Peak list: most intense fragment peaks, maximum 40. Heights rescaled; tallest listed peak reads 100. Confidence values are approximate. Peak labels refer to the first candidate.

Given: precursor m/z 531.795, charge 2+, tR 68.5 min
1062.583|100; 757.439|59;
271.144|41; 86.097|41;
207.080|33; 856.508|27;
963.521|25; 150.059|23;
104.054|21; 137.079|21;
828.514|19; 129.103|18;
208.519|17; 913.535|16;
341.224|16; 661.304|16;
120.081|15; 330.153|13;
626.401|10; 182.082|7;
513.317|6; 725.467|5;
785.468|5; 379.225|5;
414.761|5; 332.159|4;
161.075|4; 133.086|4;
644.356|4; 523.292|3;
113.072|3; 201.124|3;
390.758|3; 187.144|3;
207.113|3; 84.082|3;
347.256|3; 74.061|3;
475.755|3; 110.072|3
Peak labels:
* 150.06 = y1 +M
* 207.08 = y2 +G
* 513.32 = b4
* 626.40 = b5 +I
* 757.44 = b6 +M
* 379.23 = b6++
* 856.51 = b7 +V
* 913.54 = b8 +G
* 828.51 = a7
* 1062.58 = parent
* 84.08 = K-NH3 immonium
* 86.10 = L/I immonium
* 104.05 = M immonium
Match: KRIDIMVGM
ID confidence: high, 99%
Not ruled out: none found
PTMs: none; Monoisotopic mass: 1061.5726 Da; Matched intensity: 59%; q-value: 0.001; From protein: MAP/microtubule affinity-regulating kinase 3 (MARK3, P27448); Species: Homo sapiens; Observed mass: 1061.575 Da; Residues the ladder does not order: K1-D4

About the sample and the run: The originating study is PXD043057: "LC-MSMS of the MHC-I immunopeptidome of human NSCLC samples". Organism(s): Homo sapiens. Recorded for this sample: material: lung tumor tissue; clinical group: non-small cell lung carcinoma; extract: MHC class I immunoprecipitation (W6/32), eluted peptides. The samples were not digested with a protease. The peptides were measured on orbitrap.